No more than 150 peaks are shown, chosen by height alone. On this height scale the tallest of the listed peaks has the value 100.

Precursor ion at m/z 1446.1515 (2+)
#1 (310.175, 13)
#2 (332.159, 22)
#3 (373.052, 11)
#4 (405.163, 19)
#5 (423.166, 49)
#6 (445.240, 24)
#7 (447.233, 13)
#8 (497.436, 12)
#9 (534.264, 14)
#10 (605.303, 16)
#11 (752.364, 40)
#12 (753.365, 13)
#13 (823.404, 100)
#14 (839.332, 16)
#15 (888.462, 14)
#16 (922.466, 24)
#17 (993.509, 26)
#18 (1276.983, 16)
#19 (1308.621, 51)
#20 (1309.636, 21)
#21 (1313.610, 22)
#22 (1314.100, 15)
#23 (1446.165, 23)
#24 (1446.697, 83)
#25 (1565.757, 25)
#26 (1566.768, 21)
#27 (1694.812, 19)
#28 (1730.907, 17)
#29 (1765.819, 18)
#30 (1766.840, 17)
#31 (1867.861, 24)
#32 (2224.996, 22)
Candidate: VYC(cam)LMGDGETAEGSIWEAVAFASHYK (99%)
Modifications: carbamidomethylation on C3; Calculated mass: 2890.2942 Da; Precursor error: -2.0 ppm; Bond coverage: 15 of 25
Peak identities: y7 = 823.404, y11 = 1308.621, b3 = 423.166, y6 = 752.364, y9 = 993.509, y14 = 1565.757, y8 = 922.466, y21 = 2224.996, y14 M+1 = 1566.768, y15 = 1694.812, b3-H2O = 405.163, y16 = 1765.819, y5 = 605.303, b7 = 839.332, y4 = 534.264, y3 = 447.233, y2 = 310.175, y6 M+1 = 753.365

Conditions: The analysed material came from Trichoplax sp. H2. The peptides come from proteins digested with trypsin. Recorded with HCD fragmentation (instrument: Q Exactive).